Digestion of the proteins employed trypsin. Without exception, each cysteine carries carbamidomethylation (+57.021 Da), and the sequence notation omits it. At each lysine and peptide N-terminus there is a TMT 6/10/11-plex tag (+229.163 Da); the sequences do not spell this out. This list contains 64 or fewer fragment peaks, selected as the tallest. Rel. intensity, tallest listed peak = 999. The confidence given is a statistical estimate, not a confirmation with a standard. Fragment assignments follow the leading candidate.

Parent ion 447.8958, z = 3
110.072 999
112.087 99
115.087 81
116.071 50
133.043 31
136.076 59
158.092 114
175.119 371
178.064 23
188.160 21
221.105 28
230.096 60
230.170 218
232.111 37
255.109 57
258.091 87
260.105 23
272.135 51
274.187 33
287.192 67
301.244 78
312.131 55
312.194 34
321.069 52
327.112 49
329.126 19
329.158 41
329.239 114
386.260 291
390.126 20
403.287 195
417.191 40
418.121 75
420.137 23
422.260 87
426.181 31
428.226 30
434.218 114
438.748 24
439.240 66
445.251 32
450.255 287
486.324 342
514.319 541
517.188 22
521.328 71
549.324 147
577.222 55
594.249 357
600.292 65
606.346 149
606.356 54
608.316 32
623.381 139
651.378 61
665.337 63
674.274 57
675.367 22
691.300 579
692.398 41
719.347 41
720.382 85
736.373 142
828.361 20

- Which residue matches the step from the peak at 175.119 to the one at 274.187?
  The residue mass of valine (V) is 99.068, which matches the gap of 99.068.

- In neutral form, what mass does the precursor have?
  Mass (neutral) 1340.666 Da, computed as (m/z − 1.00728) × 3.

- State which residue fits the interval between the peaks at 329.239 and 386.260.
  Here the gap is 57.021, a match for glycine (G) with its residue mass of 57.021.

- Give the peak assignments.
  175.12 is y1 | 274.19 is y2 | 434.22 is y3 | 594.25 is y4 | 691.30 is y5 | 828.36 is y6 | 329.24 is b1 | 386.26 is b2 | 514.32 is b3 | 651.38 is b4 | 158.09 is y1-NH3 | 417.19 is y3-NH3 | 577.22 is y4-NH3 | 674.27 is y5-NH3 | 301.24 is a1 | 486.32 is a3 | 623.38 is a4 | 230.10 is internal-PC-CO | 232.11 is internal-CV-CO | 258.09 is internal-PC | 260.11 is internal-CV | 321.07 is internal-CC | 418.12 is internal-PCC | 420.14 is internal-CCV | 517.19 is internal-PCCV | 110.07 is imm H | 112.09 is imm R-NH3 | 133.04 is imm C(cam) | 230.17 is whole tag

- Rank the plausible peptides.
  VGQHPCCVR, probability 99%

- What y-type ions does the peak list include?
  y1, y2, y3, y4, y5 and y6.

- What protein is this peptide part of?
  Membrane-associated tyrosine- and threonine-specific cdc2-inhibitory kinase (PKMYT1, Q99640), residues 164 to 172.

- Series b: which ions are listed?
  b1, b2, b3 and b4.

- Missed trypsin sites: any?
  It has none.